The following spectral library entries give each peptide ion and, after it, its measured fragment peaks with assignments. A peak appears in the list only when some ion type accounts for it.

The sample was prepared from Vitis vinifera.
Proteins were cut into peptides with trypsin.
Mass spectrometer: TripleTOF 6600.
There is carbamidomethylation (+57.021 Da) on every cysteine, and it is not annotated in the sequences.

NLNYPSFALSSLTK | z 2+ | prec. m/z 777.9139
	120.0797 : 21.0 [imm F]
	200.1404 : 43.8 [a2]
	211.1085 : 27.0 [b2-NH3]
	228.1365 : 100.0 [b2]
	248.1560 : 6.2 [y2]
	250.1207 : 14.7 [NY-CO internal]
	278.1156 : 6.2 [NY internal]
	324.1689 : 6.2 [b3-H2O]
	332.1628 : 8.3 [PSF internal]
	342.1795 : 40.7 [b3]
	403.1986 : 8.3 [PSFA internal]
	448.2734 : 8.3 [y4]
	505.2473 : 11.2 [b4]
	516.2754 : 6.2 [PSFAL internal]
	525.8062 : 8.3 [y10++]
	535.3033 : 8.3 [y5]
	719.4258 : 9.0 [y7]
	866.5012 : 6.2 [y8]
	953.5206 : 11.7 [y9]
	1050.5764 : 70.0 [y10]
	1213.6415 : 9.7 [y11]
	1214.6592 : 10.7 [y11 isotope]
	1327.6881 : 12.2 [y12]
	1328.6713 : 8.8 [y12 isotope]
How sure: firm